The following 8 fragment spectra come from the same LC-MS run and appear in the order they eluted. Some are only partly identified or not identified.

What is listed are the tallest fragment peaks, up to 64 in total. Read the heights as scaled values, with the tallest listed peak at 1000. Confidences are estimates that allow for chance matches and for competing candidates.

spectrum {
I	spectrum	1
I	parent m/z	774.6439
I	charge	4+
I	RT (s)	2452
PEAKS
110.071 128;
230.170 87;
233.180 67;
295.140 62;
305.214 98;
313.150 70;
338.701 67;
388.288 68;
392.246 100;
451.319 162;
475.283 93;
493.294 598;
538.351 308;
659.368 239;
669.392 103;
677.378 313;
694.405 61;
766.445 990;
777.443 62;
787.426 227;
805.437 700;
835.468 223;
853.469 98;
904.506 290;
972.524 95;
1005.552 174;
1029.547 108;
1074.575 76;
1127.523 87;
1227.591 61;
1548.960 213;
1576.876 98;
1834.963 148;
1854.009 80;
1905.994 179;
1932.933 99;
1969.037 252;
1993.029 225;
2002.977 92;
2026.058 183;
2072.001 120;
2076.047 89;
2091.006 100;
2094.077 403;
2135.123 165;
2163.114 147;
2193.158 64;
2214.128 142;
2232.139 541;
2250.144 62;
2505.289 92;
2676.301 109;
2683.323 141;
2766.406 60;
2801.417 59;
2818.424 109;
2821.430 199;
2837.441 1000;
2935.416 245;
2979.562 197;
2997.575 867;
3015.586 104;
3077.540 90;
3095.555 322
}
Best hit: (tmtpro)-STPSQVTSAEEK(tmtpro)DGHS(ph)PMSK(tmtpro)
Confidence in the match: 98%
Ions assigned: y4 = 766.445, b5 = 805.437, b2 = 493.294, b16-H3PO4 = 2232.139, y14-H3PO4 = 2094.077, parent = 3095.555, b4 = 677.378, y2 = 538.351, b6 = 904.506, b13 = 1969.037, b4-H2O = 659.368, b5-H2O = 787.426, y13-H3PO4 = 1993.029, y5-H3PO4 = 835.468, b14 = 2026.058, y12-H3PO4 = 1905.994, b7 = 1005.552, a15 = 2135.123, y1 = 451.319, y11-H3PO4 = 1834.963, b15 = 2163.114, imm. H = 110.071, y7-H3PO4 = 1029.547, y3 = 669.392, b1 = 392.246, y13 = 2091.006, y11 = 1932.933, y10-H3PO4²⁺ = 853.469, y9-H3PO4 = 1576.876, tag ion = 305.214, y6-H3PO4 = 972.524, b2-H2O = 475.283, y18-H3PO4 = 2505.289, y7 = 1127.523, b12 = 1854.009, b8-H2O = 1074.575, int PSQ = 313.150, y15-H3PO4 = 2193.158, int PSQ-H2O = 295.140, a5 = 777.443

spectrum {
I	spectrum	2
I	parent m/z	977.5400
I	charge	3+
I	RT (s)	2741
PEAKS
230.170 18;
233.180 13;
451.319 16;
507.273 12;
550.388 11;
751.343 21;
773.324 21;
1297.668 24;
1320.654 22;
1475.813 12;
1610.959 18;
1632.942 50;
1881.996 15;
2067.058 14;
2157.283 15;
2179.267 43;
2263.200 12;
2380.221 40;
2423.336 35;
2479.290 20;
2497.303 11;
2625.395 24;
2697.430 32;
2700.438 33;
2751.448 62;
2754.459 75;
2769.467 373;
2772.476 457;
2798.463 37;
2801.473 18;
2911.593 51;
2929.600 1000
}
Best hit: (tmtpro)-SDEDK(tmtpro)DK(tmtpro)EGEALEVK(tmtpro) with a sodium ion in place of a proton (+21.982 Da); the site is not settled
Confidence in the match: 40%
Also possible: another sequence or form, 60%
Ions assigned: b6 = 1320.654, b4 = 751.343, y9 = 1610.959, y1 = 451.319, b8 = 1881.996, b2 = 507.273, y2 = 550.388

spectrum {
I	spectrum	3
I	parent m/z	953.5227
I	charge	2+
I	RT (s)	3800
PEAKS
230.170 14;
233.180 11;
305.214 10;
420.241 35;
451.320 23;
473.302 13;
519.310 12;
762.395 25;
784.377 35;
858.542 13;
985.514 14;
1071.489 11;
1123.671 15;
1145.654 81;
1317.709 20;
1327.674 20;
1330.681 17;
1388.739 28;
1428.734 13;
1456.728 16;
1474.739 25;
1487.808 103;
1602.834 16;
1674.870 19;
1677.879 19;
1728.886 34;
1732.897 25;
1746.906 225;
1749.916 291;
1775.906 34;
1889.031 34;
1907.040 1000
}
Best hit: (tmtpro)-DVAGDASESALLK(tmtpro) with a sodium ion in place of a proton (+21.982 Da); the site is not settled
Confidence in the match: 40%
Also possible: another sequence or form, 60%
Ions assigned: b1 = 420.241, b5 = 784.377, y1 = 451.320, b2 = 519.310, b8 = 1071.489, tag ion = 305.214

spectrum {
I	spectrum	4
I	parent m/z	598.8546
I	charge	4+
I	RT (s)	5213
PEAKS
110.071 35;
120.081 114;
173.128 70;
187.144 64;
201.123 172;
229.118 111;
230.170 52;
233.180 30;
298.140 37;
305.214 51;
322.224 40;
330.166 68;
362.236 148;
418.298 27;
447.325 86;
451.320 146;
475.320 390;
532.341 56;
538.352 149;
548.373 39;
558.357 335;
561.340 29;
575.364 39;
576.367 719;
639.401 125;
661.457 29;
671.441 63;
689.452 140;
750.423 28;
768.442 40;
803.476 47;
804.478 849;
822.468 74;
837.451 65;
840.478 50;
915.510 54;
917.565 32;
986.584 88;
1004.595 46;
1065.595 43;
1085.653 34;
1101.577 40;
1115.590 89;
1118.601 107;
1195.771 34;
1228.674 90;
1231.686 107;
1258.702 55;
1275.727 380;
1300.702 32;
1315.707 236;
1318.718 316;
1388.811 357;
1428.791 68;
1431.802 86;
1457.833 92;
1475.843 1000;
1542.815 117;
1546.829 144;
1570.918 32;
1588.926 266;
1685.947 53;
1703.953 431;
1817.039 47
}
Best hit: (tmtpro)-SALLDSIQN(-nh3)LQVALTSK(tmtpro)
Confidence in the match: 15%
Also possible: (tmtpro)-SALLDSIQNLQ(-nh3)VALTSK(tmtpro), 15%; (tmtpro)-SALLDSIQ(-nh3)NLQVALTSK(tmtpro), 10%; another sequence or form, 60%
Ions assigned, taking the likeliest candidate: b5 = 804.478, b3 = 576.367, y13 = 1703.953, y10 = 1388.811, b3-H2O = 558.357, y12 = 1588.926, int SI = 201.123, y2 = 538.352, y1 = 451.320, b4 = 689.452, y3 = 639.401, int LD = 229.118, b7-H2O = 986.584, int SI-CO = 173.128, b4-H2O = 671.441, y13-H2O = 1685.947, tag ion = 305.214, y14 = 1817.039, b7 = 1004.595, a3 = 548.373, y12-H2O = 1570.918, a4 = 661.457

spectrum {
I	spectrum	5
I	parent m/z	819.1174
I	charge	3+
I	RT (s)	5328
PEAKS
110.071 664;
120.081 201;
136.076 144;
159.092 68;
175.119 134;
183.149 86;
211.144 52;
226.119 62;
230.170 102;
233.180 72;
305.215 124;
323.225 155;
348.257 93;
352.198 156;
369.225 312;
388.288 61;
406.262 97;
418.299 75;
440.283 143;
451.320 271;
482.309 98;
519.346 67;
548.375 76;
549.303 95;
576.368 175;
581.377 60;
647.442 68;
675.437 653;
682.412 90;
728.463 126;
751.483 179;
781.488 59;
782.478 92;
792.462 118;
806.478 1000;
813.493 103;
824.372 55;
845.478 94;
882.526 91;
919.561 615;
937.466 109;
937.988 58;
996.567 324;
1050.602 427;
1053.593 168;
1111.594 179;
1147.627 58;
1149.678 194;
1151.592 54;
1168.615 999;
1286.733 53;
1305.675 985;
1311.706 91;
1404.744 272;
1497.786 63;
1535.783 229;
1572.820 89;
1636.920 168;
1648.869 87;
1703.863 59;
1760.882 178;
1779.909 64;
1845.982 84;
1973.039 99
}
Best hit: (tmtpro)-TIGVMIMVHGDNMGLVLPPR at M+1
Confidence in the match: 99%
Ions assigned: b5 = 806.478, y11 = 1168.615, y12 = 1305.675, imm. H = 110.071, b4 = 675.437, b6 = 919.561, b7 = 1050.602, y9 = 996.567, y3 = 369.225, y13 = 1404.744, y14 = 1535.783, b8 = 1149.678, y10 = 1111.594, y7 = 751.483, b14 = 1760.882, b3 = 576.368, y3-NH3 = 352.198, y1 = 175.119, tag ion = 305.215, b16 = 1973.039, y4 = 482.309, b1 = 406.262, y8 = 882.526, b12 = 1572.820, y15 = 1648.869, int LP-CO = 183.149, a3 = 548.375, a4 = 647.442, b2 = 519.346, y16 = 1779.909, y5 = 581.377, b13 = 1703.863, y11-NH3 = 1151.592, b9 = 1286.733, int LP = 211.144

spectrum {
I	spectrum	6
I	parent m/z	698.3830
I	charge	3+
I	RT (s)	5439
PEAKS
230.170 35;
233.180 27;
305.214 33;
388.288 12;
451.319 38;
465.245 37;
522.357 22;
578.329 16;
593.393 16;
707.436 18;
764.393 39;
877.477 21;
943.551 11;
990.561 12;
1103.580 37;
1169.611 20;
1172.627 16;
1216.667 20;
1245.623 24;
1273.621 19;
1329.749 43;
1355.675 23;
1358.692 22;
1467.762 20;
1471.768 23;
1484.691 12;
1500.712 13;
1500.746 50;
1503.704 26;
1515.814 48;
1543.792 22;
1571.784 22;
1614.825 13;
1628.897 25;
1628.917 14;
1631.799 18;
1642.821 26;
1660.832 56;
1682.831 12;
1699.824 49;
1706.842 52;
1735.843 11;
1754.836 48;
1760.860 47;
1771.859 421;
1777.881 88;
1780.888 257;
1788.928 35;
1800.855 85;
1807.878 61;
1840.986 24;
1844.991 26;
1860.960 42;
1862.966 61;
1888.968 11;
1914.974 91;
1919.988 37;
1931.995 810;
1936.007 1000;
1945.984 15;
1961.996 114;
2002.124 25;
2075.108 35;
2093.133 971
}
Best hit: unidentified

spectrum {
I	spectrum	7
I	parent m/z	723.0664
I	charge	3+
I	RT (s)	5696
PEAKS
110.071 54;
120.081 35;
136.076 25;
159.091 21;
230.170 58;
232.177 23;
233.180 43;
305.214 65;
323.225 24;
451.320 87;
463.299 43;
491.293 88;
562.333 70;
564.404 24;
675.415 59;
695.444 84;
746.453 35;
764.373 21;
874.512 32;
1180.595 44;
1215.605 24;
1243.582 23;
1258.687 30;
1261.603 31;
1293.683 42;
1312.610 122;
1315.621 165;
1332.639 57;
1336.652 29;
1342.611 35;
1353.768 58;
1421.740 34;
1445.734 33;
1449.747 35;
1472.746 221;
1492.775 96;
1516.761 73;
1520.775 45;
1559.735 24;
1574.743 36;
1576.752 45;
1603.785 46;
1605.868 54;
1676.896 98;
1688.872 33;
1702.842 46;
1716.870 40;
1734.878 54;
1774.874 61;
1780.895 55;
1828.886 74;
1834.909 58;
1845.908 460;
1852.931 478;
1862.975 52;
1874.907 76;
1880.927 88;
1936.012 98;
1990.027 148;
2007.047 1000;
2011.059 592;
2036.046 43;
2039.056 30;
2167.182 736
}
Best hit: (tmtpro)-WAIAQLNYADMLK(tmtpro) with a sodium ion in place of a proton (+21.982 Da) (unlocalised)
Confidence in the match: 90%
Ions assigned: parent = 2167.182, b10 = 1472.746, y12 = 1676.896, y10 = 1492.775, b1 = 491.293, y1 = 451.320, y3 = 695.444, b2 = 562.333, tag ion = 305.214, b3 = 675.415, y11 = 1605.868, b11 = 1603.785, y7 = 1180.595, a1 = 463.299, y8 = 1293.683, b12 = 1716.870, b4 = 746.453, y9 = 1421.740, a12 = 1688.872, b5 = 874.512, imm. Y = 136.076, y2 = 564.404, imm. W = 159.091

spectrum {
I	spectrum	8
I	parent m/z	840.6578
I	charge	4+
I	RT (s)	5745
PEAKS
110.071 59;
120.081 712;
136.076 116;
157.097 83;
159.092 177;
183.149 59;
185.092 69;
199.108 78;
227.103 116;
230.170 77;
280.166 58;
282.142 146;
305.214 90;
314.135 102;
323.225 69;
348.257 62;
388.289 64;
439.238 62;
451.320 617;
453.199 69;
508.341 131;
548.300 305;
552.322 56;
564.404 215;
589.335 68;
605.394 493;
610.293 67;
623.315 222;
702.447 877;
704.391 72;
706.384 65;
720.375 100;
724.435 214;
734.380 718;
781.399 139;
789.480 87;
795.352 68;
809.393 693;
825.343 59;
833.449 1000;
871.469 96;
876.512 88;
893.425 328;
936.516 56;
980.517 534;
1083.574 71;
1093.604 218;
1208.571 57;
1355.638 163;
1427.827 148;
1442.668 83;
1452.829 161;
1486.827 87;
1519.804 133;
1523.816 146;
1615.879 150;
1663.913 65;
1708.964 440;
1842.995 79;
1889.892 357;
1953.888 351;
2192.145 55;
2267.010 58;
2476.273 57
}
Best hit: (tmtpro)-GADWVFLPESPPEEGWEEEM(ox)C(cam)LK(tmtpro)
Confidence in the match: 85%
Also possible: another sequence or form, 15%
Ions assigned: b5 = 833.449, b4 = 734.380, imm. F = 120.081, y1 = 451.320, b6 = 980.517, y13-CH4SO = 1889.892, y13 = 1953.888, b3 = 548.300, b7 = 1093.604, y2 = 564.404, y3 = 724.435, imm. W = 159.092, int PE = 227.103, int PES = 314.135, y4 = 871.469, tag ion = 305.214, int SP-CO = 157.097, int PE-CO = 199.108, int SP = 185.092, int PPEE = 453.199, a4 = 706.384, y16 = 2267.010, y5-CH4SO = 936.516

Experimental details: The sample is from Rattus norvegicus. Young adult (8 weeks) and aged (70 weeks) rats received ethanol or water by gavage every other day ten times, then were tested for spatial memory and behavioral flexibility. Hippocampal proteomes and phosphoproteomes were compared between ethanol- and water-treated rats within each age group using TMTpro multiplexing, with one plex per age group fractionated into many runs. Sample details: material: hippocampus; time: aged (70 weeks old at start); tmt mix: ethanol gavage and water gavage rats; fraction: 18. Digestion: trypsin. Instrument: Q Exactive HF.